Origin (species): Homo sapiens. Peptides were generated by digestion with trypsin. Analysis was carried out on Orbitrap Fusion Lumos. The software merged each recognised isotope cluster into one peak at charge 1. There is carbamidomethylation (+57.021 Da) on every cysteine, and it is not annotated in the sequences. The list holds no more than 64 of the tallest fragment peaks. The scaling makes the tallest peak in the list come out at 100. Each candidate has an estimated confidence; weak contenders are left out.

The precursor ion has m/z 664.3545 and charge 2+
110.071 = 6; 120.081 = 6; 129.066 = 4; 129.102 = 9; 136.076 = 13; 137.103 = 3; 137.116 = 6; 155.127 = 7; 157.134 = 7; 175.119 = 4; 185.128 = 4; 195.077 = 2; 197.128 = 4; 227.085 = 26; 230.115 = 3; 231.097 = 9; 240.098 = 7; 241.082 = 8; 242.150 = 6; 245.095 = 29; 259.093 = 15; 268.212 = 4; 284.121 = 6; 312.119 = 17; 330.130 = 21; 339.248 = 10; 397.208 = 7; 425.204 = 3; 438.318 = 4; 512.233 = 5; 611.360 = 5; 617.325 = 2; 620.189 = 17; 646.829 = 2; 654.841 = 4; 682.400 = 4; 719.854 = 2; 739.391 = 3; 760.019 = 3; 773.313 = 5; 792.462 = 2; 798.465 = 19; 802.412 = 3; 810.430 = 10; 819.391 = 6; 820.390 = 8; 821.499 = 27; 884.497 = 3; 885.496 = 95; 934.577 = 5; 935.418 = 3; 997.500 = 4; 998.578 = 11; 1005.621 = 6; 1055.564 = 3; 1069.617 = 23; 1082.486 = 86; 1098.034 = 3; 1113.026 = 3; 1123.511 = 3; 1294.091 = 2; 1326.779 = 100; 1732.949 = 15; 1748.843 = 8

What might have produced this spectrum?
EEAISNM[Oxidation]VVALK[Label:13C(6)15N(2)] (0.99)

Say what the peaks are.
885.496 -> y8 | 821.499 -> y8-CH4SO | 1069.617 -> y10 | 330.130 -> b3 | 798.465 -> y7 | 312.119 -> b3-H2O | 259.093 -> b2 | 998.578 -> y9 | 339.248 -> y3 | 231.097 -> a2 | 241.082 -> b2-H2O | 155.127 -> y1 | 1005.621 -> y10-CH4SO | 137.116 -> y1-H2O | 934.577 -> y9-CH4SO | 773.313 -> b7-H2O | 512.233 -> b5-H2O | 438.318 -> y4 | 268.212 -> y2 | 425.204 -> b4-H2O